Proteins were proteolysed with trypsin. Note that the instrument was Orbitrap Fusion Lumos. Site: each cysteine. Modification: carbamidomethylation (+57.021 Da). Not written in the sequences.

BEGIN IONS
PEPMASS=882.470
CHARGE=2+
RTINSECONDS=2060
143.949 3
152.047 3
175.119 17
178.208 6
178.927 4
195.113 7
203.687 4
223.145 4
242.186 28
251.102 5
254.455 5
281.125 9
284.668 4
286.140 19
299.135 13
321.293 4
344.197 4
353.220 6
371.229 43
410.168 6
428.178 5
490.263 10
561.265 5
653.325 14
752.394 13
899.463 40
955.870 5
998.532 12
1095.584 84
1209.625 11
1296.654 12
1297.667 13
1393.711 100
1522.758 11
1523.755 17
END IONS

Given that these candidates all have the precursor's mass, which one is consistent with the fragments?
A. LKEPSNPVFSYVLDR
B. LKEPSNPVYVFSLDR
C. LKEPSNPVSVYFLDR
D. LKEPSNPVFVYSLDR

D, that is, LKEPSNPVFVYSLDR.

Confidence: 0.99
Ions assigned: [(175.119, "y1"), (242.186, "b2"), (251.102, "internal-YS"), (281.125, "internal-PSN-H2O"), (299.135, "internal-PSN"), (344.197, "internal-PVF"), (353.220, "b3-H2O"), (371.229, "b3"), (428.178, "internal-EPSN"), (490.263, "y4"), (653.325, "y5"), (752.394, "y6"), (899.463, "y7"), (998.532, "y8"), (1095.584, "y9"), (1209.625, "y10"), (1296.654, "y11"), (1297.667, "y11 iso1"), (1393.711, "y12"), (1522.758, "y13"), (1523.755, "y13 iso1")]